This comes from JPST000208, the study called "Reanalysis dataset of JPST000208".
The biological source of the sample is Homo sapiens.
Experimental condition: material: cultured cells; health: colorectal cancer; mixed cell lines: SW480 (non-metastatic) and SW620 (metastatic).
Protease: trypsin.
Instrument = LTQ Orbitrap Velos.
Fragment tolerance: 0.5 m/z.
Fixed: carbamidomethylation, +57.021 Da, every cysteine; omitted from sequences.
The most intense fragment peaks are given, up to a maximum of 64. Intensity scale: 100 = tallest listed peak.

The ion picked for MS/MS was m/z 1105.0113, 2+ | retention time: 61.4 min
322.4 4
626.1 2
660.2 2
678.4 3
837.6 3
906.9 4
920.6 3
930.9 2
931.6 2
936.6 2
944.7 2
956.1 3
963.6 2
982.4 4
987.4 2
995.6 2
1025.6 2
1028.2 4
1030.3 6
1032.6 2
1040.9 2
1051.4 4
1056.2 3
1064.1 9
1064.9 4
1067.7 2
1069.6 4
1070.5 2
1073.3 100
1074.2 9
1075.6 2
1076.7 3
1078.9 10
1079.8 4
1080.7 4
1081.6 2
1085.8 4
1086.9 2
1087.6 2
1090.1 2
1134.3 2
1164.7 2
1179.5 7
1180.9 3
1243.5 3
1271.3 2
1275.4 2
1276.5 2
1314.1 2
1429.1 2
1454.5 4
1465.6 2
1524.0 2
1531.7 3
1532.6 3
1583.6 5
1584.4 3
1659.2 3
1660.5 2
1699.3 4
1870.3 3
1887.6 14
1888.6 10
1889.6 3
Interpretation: HFILDECDKMLEQLDM[+15.9949]R
ID confidence: 90%
PTMs: oxidation on M16
Chemical formula: C93H149N25O31S3
Theoretical neutral mass: 2208.0013 Da
Precursor error: +3.0 ppm
Explained intensity: 21%
Cleavages seen: 6 of 16
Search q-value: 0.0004
From protein: Spliceosome RNA helicase DDX39B (DDX39B, Q13838)
Location: 192-208
Species: Homo sapiens
Residues the ladder does not order: H1-D5, C7-D8, M10-E12, Q13-D15, M16-R17
Peak labels: 1051.4 is y8; 1179.5 is y9; 1454.5 is y11; 1583.6 is y12; 626.1 is b5; 1030.3 is b8; 1531.7 is b12; 1887.6 is b15; 660.2 is y5-18; 1276.5 is y10-18; 1532.6 is b12+i; 1584.4 is y12+i; 1888.6 is b15+i